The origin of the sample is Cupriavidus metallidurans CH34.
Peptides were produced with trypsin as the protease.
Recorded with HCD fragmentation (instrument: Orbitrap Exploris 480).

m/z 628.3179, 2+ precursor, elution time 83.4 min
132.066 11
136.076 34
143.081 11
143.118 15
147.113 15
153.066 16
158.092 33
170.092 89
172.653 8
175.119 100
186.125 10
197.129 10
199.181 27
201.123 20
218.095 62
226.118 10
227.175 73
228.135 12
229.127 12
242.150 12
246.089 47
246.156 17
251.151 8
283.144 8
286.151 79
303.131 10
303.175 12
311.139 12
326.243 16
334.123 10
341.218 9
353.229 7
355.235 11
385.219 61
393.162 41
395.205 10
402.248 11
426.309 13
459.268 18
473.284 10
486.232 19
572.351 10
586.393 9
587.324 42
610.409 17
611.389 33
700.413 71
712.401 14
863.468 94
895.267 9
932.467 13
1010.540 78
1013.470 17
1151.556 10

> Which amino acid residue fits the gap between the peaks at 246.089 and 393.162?
Observed 147.073, residue mass 147.068, matched to phenylalanine (F).

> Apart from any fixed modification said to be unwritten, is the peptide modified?
No, nothing to report.

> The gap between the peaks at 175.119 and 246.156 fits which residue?
The residue matching the gap of 71.037 is alanine (A), residue mass 71.037.

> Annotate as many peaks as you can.
y1 (175.119) | y2 (246.156) | y4 (459.268) | y5 (587.324) | y6 (700.413) | y7 (863.468) | y8 (1010.540) | b2 (246.089) | b3 (393.162) | y1-NH3 (158.092) | y2-NH3 (229.127) | a2 (218.095) | internal LQ (242.150) | internal FY-CO (283.144) | internal FY (311.139) | Imm-Y (136.076)

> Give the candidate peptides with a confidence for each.
- NMFYLQNVAR (0.99)

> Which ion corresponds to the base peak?
For m/z 175.119, the assignment is y1: the last residue (R), charge 1+.

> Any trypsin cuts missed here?
No, none.

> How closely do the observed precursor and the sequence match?
The calculated m/z comes out at 628.3162, for an error of +2.6 ppm.

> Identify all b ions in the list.
b2 and b3.